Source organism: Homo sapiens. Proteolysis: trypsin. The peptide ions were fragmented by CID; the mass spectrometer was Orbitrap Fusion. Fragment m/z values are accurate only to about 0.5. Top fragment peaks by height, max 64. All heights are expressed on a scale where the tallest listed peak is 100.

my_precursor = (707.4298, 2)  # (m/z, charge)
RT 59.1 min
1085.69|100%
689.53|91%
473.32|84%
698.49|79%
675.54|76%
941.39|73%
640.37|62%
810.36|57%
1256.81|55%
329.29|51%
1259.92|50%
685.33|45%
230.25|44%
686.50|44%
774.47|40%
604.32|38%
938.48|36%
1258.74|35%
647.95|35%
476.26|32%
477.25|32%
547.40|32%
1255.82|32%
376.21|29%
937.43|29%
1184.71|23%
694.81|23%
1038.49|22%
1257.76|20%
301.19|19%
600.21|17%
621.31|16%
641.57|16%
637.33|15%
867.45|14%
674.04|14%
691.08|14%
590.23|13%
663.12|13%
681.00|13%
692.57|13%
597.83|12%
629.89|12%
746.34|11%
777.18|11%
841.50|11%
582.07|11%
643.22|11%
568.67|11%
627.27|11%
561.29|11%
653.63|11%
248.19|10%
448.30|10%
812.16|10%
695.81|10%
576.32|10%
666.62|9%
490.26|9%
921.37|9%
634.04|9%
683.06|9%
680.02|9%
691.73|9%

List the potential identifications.
(+229.16)-VFQK(+42.01)YTK(+229.16) (confidence 99%)

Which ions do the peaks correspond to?
a1 (301.19), b1 (329.29), y1 (376.21), a2 (448.30), b2 (476.26), a3 (576.32), b3 (604.32), y3 (640.37), y3 13C (641.57), precursor-18^2 (698.49), b4 (774.47), y4 (810.36), b5 (937.43), y5 (938.48), b6 (1038.49), y6 (1085.69)

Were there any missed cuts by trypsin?
None.